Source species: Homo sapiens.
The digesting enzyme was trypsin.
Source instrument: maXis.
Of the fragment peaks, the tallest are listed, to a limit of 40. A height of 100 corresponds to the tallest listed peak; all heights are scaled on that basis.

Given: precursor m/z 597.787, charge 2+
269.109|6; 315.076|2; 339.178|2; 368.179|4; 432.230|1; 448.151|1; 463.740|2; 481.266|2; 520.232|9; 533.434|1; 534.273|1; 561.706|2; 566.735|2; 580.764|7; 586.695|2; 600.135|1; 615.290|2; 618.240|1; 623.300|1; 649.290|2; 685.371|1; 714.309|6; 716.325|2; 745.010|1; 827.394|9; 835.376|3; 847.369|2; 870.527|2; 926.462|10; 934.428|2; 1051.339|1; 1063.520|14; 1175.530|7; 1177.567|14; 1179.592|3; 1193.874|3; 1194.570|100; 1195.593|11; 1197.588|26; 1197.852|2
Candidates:
1. MHVLH(+57.02)C(+57.02)QGR: strong
Mods: carbamidomethylation on H5 and carbamidomethylation on C6; Elemental formula: C48H79N19O13S2; Bonds covered: 6 of 8; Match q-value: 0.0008; From protein: Complement component C7 (C7, P10643); Location: 745-753; Organism: Homo sapiens; Observed mass: 1193.559 Da
Assigned peaks: 269.109 b2, 368.179 b3, 463.740 y7 2+, 481.266 b4, 520.232 y4, 714.309 y5, 827.394 y6, 835.376 b6, 926.462 y7, 1063.520 y8, 1194.570 precursor